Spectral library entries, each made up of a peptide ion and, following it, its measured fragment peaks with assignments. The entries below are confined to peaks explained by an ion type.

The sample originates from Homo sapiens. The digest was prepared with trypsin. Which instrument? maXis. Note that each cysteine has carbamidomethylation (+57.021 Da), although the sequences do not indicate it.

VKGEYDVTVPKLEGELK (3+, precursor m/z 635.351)
268.170 85 b3-NH3
457.271 309 y8^2
575.302 166 y5
602.327 359 y16^3
692.332 138 b6
720.890 65 b13-H2O^2
745.903 181 y13^2
791.393 89 b7
816.482 83 y7
892.445 139 b8
913.540 999 y8
973.504 86 b9-H2O
991.513 82 b9
1012.594 62 y9
1113.634 157 y10
1212.740 94 y11
1327.740 226 y12
1676.874 977 y15
Probability correct: 0.99

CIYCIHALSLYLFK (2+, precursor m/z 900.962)
246.129 27 a2
274.123 33 b2
294.182 19 y2
570.326 50 y4
597.226 33 b4
607.298 18 b10-H2O^2
710.303 23 b5
754.369 14 b12^2
770.443 29 y6
847.356 22 b6
918.393 12 b7
954.554 33 y8
1031.471 25 b8
1091.626 132 y9
1204.715 20 y10
1213.590 30 b10-H2O
1231.605 13 b10
1364.730 69 y11
1394.655 50 b11
1527.784 72 y12
1654.811 18 b13
1800.913 999 prec
Probability correct: 0.99

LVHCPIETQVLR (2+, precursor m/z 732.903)
332.207 14 b3-H2O
350.218 108 b3
482.259 55 a4
510.251 137 b4
607.302 22 b5
616.378 54 y5
745.429 51 y6
858.510 16 y7
955.562 396 y8
1115.591 214 y9
1252.645 392 y10
1464.794 999 prec
Probability correct: 0.99